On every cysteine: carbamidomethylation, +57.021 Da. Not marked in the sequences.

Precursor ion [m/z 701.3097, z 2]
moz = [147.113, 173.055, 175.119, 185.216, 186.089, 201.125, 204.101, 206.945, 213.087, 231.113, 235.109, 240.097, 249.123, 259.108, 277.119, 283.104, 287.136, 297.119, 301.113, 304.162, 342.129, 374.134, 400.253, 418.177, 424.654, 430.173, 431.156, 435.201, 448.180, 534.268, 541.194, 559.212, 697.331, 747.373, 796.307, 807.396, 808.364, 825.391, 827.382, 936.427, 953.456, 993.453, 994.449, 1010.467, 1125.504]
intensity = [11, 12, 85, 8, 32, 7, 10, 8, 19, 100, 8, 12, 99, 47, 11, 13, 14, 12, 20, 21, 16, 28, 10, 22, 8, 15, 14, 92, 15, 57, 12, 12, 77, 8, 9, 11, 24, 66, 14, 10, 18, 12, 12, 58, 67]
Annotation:
m/z 249.12: a2
m/z 435.20: y3
m/z 175.12: y1
m/z 697.33: y5
m/z 1125.50: y9
m/z 825.39: y6
m/z 1010.47: y8
m/z 534.27: y4
m/z 259.11: b2-H2O
m/z 186.09: int. GQ
m/z 374.13: b3-H2O
m/z 808.36: y6-NH3
m/z 418.18: y3-NH3
m/z 304.16: y2
m/z 301.11: int. DGQ
m/z 953.46: y7
m/z 448.18: int. FDGQ
m/z 287.14: y2-NH3
m/z 431.16: b4-H2O
m/z 994.45: y8-NH3 iso1
m/z 993.45: y8-NH3
m/z 559.21: b5-H2O
m/z 173.06: int. DG
m/z 277.12: b2
m/z 936.43: y7-NH3
Possible peptides:
  EFDGQQYVMER [near certain, 99%]
Modifications: none | Elemental formula: C60H88N16O21S | Mass error: +1.3 ppm | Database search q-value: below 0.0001 | Source protein: Acetyl-CoA:acetoacetyl-CoA transferase, alpha subunit (atoD, Q1LP87) | Precursor neutral mass: 1400.605 Da | Order not fixed by the main ion series: E1-F2

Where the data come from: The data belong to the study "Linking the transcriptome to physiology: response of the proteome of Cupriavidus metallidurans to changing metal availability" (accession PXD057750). The material is from Cupriavidus metallidurans CH34. Recorded for this sample: medium: Tris-buffered mineral salt medium with sodium gluconate. Proteins were digested with trypsin. Instrument used: Orbitrap Exploris 480. Fragmentation used: HCD.